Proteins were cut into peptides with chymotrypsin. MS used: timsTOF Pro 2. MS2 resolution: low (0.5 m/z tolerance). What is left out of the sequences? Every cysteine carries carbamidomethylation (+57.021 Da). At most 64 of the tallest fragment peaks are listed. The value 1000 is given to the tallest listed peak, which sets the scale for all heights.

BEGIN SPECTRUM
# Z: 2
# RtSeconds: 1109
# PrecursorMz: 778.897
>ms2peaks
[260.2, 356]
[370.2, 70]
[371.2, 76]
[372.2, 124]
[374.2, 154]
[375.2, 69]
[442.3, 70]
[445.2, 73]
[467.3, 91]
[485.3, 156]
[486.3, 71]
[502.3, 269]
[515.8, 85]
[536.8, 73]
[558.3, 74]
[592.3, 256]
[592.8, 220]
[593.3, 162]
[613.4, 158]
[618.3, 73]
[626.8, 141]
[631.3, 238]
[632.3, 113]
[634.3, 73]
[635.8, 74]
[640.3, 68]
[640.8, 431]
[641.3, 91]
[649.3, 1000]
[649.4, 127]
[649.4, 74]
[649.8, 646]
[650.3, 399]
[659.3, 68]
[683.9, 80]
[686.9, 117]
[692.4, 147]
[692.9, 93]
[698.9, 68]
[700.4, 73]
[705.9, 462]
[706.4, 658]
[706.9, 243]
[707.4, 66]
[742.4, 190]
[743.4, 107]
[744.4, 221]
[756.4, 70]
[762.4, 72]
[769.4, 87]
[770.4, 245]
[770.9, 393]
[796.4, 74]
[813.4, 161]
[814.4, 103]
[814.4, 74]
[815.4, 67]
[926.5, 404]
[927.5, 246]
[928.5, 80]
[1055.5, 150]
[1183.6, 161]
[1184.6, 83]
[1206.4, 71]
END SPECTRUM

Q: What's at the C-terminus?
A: Glutamine (Q)

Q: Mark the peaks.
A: y2 +IQ = 260.2, y3 +N = 374.2, y4 +Q = 502.3, y5 +E = 631.3, y6 +L = 744.4, y12^2 = 686.9, b4 = 370.2, b6 +KD = 613.4, b7 +E = 742.4, b8 +A = 813.4, b9 +L = 926.5, b10 +E = 1055.5, b11 +Q = 1183.6, b11^2 = 592.3, b13^2 +NI = 705.9, y4-17 = 485.3, b8-17 = 796.4, b12^2 or y11-18^2 = 649.3, y5+i = 632.3, b7+i = 743.4, b8+i = 814.4, b11+i = 1184.6

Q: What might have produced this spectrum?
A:
1. ALGQKDEALEQNIQ 99%

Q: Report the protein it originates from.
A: Microtubule-associated protein 1A (MAP1A, P78559), residues 1557 to 1570.

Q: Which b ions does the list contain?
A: b4, b6, b7, b8, b9, b10, b11 and b13.

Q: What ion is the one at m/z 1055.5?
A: The peak at m/z 1055.5 is assigned to b10, which represents the first 10 residues (ALGQKDEALE), charge 1+.

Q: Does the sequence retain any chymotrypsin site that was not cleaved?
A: Count: 2. Location: after L2 and L9.